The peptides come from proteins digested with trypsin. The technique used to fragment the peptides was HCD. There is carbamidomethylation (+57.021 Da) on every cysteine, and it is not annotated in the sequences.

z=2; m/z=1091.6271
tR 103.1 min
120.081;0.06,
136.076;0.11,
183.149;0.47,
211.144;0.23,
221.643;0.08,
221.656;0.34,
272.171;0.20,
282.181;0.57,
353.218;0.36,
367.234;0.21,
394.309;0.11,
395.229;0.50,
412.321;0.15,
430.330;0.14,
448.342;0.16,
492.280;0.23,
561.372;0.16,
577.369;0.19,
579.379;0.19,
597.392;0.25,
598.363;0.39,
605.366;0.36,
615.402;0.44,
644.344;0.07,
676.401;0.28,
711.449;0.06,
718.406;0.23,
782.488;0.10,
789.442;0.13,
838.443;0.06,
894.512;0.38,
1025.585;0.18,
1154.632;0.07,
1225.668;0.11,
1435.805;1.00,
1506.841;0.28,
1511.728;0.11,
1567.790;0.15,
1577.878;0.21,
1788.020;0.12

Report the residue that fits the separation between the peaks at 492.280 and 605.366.
It works out to 113.086, which fits leucine or isoleucine (L/I) (residue mass 113.084).

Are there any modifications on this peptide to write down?
Yep: cyclisation to pyroglutamate on the N-terminus.

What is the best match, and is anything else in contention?
  [-17.0265]-QLGLPLAAPLAEGWALPTKPR (0.99)

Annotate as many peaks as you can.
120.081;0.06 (?),
136.076;0.11 (?),
183.149;0.47 (int. LP-28),
211.144;0.23 (int. LP),
221.643;0.08 (?),
221.656;0.34 (?),
272.171;0.20 (y2),
282.181;0.57 (int. PLA),
353.218;0.36 (int. PLAA),
367.234;0.21 (a4),
394.309;0.11 (?),
395.229;0.50 (b4),
412.321;0.15 (?),
430.330;0.14 (?),
448.342;0.16 (?),
492.280;0.23 (b5),
561.372;0.16 (?),
577.369;0.19 (a6),
579.379;0.19 (?),
597.392;0.25 (?),
598.363;0.39 (y5),
605.366;0.36 (b6),
615.402;0.44 (?),
644.344;0.07 (?),
676.401;0.28 (b7),
711.449;0.06 (y6),
718.406;0.23 (y13(2+)),
782.488;0.10 (y7),
789.442;0.13 (y15(2+)),
838.443;0.06 (?),
894.512;0.38 (y17(2+)),
1025.585;0.18 (y9),
1154.632;0.07 (y10),
1225.668;0.11 (y11),
1435.805;1.00 (y13),
1506.841;0.28 (y14),
1511.728;0.11 (?),
1567.790;0.15 (?),
1577.878;0.21 (y15),
1788.020;0.12 (y17)

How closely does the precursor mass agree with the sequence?
Calc. m/z 1091.6228, error +4.0 ppm.